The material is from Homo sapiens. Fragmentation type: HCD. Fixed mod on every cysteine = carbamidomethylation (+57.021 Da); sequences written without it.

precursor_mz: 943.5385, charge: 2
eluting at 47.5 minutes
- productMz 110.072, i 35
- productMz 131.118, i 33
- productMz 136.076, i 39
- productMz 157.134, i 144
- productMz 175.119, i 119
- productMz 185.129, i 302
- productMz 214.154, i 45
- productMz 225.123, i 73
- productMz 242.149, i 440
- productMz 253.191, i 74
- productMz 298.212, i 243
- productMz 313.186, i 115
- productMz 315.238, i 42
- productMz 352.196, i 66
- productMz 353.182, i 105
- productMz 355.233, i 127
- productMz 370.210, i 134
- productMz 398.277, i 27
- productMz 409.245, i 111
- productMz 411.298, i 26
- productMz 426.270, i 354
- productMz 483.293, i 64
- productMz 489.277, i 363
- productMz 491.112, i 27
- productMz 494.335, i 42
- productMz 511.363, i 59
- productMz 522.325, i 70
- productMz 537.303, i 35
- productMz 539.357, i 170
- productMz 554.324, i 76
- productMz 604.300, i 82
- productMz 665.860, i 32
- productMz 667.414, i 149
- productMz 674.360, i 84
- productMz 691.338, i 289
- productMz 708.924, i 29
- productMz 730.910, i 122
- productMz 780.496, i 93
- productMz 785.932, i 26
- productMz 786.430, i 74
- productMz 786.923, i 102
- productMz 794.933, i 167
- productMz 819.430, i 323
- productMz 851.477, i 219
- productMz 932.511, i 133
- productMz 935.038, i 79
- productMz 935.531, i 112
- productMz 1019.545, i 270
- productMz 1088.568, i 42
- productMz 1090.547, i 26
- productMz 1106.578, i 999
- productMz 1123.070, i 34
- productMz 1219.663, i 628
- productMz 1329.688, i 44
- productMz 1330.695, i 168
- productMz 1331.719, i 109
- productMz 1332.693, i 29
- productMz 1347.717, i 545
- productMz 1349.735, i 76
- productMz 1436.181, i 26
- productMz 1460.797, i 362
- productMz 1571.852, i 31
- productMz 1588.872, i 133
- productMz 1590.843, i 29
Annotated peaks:
a2	157.134
y1	175.119
b2	185.129
int(IQ-CO)	214.154
int(IQ)	242.149
b3	298.212
int(LIQ)	355.233
int(QLQ)	370.210
a4	398.277
b4-NH3	409.245
b4	426.270
int(IQLQ)	483.293
y4	489.277
b5-NH3	522.325
b5	539.357
y5	604.300
y12-NH3^2	665.860
b6	667.414
y12^2	674.360
y6	691.338
y13^2	730.910
b7	780.496
y14-H2O^2	785.932
y14-NH3^2	786.430
y14^2	794.933
y7	819.430
y15^2	851.477
y8	932.511
y9	1019.545
y10-H2O	1088.568
y10	1106.578
y11	1219.663
y12-NH3	1330.695
y12	1347.717
y13	1460.797
y14-NH3	1571.852
y14	1588.872
Best hit: ALIQLQISSIKSDNVTR
ID confidence: 99%
Chemical formula: C81H144N24O27
Calculated monoisotopic mass: 1885.0633 Da
Precursor mass error: -0.4 ppm
Share of listed intensity explained: 83%
From protein: Omega-amidase NIT2 (NIT2, Q9NQR4)
Residues: 7-23
Protein's organism: Homo sapiens
Residues whose order the peaks leave open: A1-L2, N14-T16